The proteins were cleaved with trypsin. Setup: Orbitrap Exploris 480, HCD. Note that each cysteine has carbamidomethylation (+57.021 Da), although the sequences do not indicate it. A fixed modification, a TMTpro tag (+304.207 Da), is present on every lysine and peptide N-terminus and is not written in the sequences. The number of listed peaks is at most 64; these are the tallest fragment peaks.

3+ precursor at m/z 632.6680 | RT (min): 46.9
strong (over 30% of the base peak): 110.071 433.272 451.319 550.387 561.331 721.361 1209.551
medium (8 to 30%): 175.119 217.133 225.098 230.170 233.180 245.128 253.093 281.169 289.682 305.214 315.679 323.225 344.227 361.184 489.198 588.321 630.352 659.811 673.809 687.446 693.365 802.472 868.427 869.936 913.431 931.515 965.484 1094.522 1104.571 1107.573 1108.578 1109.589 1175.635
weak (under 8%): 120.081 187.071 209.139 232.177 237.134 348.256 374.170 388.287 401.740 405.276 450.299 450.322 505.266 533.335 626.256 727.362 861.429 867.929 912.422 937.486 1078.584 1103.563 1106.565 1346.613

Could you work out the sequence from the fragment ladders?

Neutral precursor mass: 1894.982 Da, from m/z 632.6680 at charge 3+.

y ions in order from the C-terminus, measured from water plus a proton (19.018):
y1 451.319: +432.301 = K(+304.21)
y2 550.387: +99.068 = V
y3 687.446: +137.059 = H
y4 802.472: +115.026 = D
y5 931.515: +129.043 = E
y6 1078.584: +147.069 = F
y7 1175.635: +97.051 = P
Step from the last y ion to MH+: 720.35 = a stretch of undetermined residues

From the N-terminus, the b series, with one proton (1.007) as its origin:
b1 433.272: +432.265 = Q with the terminal +304.21
b2 561.331: +128.059 = Q
b3 721.361: +160.030 = C(+57.02)
b5 965.484: +244.123 = maybe F + P, or L/I + M; order not shown
b6 1094.522: +129.038 = E
b7 1209.551: +115.029 = D
b8 1346.613: +137.062 = H
Spacing between the final b ion and MH+ minus water: 531.37 = maybe K(+304.21) + V; order not shown

QQCPFEDHVK is the matched peptide, and its calculated mass is 1894.986 Da.

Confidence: 99%
Marked peaks:
451.319,y1
550.387,y2
687.446,y3
344.227,y3(2+)
802.472,y4
401.740,y4(2+)
931.515,y5
1078.584,y6
1175.635,y7
588.321,y7(2+)
433.272,b1
561.331,b2
721.361,b3
965.484,b5
1094.522,b6
1209.551,b7
1346.613,b8
673.809,b8(2+)
405.276,a1
533.335,a2
693.365,a3
937.486,a5
209.139,int HV-28
217.133,int PF-28
225.098,int DH-28
237.134,int HV
245.128,int PF
253.093,int DH
374.170,int PFE
489.198,int PFED
626.256,int PFEDH
110.071,imm. H
120.081,imm. F
305.214,whole tag